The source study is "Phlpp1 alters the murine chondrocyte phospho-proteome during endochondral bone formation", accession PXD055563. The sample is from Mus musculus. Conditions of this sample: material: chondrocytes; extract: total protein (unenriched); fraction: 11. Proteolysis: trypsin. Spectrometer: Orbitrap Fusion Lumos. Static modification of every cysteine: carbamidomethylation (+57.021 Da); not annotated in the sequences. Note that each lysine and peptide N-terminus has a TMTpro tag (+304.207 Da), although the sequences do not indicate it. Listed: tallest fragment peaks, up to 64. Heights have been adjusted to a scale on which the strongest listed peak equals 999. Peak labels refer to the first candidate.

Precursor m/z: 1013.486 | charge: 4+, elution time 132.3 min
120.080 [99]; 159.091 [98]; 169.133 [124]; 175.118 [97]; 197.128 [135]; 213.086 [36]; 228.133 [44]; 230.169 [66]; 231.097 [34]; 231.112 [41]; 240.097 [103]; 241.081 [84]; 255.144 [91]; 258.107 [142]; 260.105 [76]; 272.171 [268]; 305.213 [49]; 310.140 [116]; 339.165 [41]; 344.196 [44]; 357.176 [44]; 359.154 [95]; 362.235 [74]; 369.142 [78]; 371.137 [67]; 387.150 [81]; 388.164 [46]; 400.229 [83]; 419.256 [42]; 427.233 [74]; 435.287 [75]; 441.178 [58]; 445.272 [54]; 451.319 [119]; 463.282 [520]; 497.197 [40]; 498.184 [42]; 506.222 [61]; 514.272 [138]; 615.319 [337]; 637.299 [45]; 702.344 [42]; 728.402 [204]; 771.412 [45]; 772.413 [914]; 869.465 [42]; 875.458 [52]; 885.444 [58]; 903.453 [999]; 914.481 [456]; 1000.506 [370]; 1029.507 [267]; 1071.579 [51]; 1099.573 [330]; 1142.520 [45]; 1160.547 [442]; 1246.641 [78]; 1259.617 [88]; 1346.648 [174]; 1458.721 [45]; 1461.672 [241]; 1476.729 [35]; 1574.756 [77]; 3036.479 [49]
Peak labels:
175.12 → y1
272.17 → y2
400.23 → y3
514.27 → y4
615.32 → y5
728.40 → y6
914.48 → y7
1029.51 → y8
1160.55 → y9
1259.62 → y10
1346.65 → y11
1461.67 → y12
1574.76 → y13
362.24 → b1
463.28 → b2
772.41 → b5
903.45 → b6
1000.51 → b7
1099.57 → b8
1246.64 → b9
1476.73 → b11
255.14 → y2-17
445.27 → b2-18
885.44 → b6-18
1458.72 → b11-18
435.29 → a2
875.46 → a6
1071.58 → a8
169.13 → int(PV-28)
197.13 → int(PV)
213.09 → int(PD)
228.13 → int(QV)
231.10 → int(TE)
240.10 → int(EQ-18)
258.11 → int(EQ)
260.11 → int(QM)
310.14 → int(PPD)
339.17 → int(VQE-18)
344.20 → int(PVF)
357.18 → int(VQE)
359.15 → int(TEQ)
369.14 → int(QEE-18)
387.15 → int(QEE)
388.16 → int(QMQ)
441.18 → int(PPDM)
506.22 → int(FTEQ)
637.30 → int(PPDMPV)
702.34 → int(PVFTEQ)
120.08 → F immonium
159.09 → W immonium
305.21 → tag ion
Peptide: GTPPDMPVFTEQMQVQEEQIDSVMDWLTNQPR
Conf.: 99%
Calculated monoisotopic mass: 4049.9134 Da; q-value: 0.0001; Protein match: BOS complex subunit NCLN (Ncln, Q8VCM8); Species: Mus musculus